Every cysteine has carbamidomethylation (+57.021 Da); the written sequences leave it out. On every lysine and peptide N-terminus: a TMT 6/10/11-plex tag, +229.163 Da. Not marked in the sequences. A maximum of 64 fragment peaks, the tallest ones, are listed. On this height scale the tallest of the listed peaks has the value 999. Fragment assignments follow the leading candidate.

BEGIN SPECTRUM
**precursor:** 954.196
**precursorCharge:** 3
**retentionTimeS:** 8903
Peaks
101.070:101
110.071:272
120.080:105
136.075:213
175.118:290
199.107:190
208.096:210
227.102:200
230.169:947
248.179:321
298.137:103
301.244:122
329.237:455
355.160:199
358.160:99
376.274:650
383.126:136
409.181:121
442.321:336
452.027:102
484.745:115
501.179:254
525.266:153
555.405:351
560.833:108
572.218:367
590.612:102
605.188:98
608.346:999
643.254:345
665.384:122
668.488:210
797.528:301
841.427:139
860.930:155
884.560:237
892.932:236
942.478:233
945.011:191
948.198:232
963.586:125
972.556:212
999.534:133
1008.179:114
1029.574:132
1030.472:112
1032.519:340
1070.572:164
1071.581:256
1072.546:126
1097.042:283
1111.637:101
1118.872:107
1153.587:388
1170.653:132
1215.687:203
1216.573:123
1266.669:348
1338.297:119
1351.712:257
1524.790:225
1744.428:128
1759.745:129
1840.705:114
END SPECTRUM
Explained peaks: 608.346 = y(8)++, 230.169 = tag ion, 376.274 = y(1)+, 329.237 = b(1)+, 1153.587 = y(18)++, 555.405 = b(3)+, 1266.669 = y(20)++, 1032.519 = y(16)++, 442.321 = b(2)+, 797.528 = b(5)+, 1097.042 = y(17)++, 884.560 = b(6)+, 972.556 = y(6)+, 668.488 = b(4)+, 1215.687 = y(8)+, 227.102 = int(PE), 945.011 = b(15)++, 199.107 = int(PE-CO), 301.244 = a(1)+, 101.070 = Q immonium
ID: VLLIESLATMETDSRPELQEK
Confidence: 0.90
Also possible: none found
Theoretical neutral mass: 2859.5669 Da
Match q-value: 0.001
Source protein: Ecm29 proteasome adaptor and scaffold (ECPAS, A0ABI7WG39)
Protein's organism: Felis catus
Neutral mass: 2859.566 Da

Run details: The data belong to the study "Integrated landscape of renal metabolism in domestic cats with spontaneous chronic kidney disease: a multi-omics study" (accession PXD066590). Taxon: Felis catus. The sample: material: kidney cortex. The proteins underwent trypsin digestion. MS used: Orbitrap Fusion Lumos.